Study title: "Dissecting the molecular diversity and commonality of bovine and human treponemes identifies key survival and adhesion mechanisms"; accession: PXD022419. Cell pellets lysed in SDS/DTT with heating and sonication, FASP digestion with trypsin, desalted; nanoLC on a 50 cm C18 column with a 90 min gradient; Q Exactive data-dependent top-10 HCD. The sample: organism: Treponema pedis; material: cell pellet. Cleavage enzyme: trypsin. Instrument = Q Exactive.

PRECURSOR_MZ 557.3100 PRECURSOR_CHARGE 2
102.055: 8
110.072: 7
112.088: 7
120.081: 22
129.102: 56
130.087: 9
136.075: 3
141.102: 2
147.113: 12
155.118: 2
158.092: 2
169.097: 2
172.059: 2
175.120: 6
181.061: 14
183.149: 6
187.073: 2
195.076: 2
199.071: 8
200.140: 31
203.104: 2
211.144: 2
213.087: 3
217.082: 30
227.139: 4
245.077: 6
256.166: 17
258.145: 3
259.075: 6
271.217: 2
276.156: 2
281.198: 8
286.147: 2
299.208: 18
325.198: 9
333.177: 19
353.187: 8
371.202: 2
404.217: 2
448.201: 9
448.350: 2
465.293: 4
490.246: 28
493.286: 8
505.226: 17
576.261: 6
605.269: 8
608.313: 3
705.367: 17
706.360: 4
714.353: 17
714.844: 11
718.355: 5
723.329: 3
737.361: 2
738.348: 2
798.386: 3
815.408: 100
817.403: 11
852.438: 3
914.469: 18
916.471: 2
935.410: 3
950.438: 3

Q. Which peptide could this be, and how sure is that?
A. AKVPLDSPMR [high, 99%]

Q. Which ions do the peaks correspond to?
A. {"y7": 815.41, "b2": 200.14, "y4": 490.25, "y8": 914.47, "b3": 299.21, "y5": 605.27, "b3-H2O": 281.20, "Imm-R-NH3": 112.09, "y1": 175.12, "y6": 718.36, "y7-NH3": 798.39, "y1-NH3": 158.09, "a3": 271.22}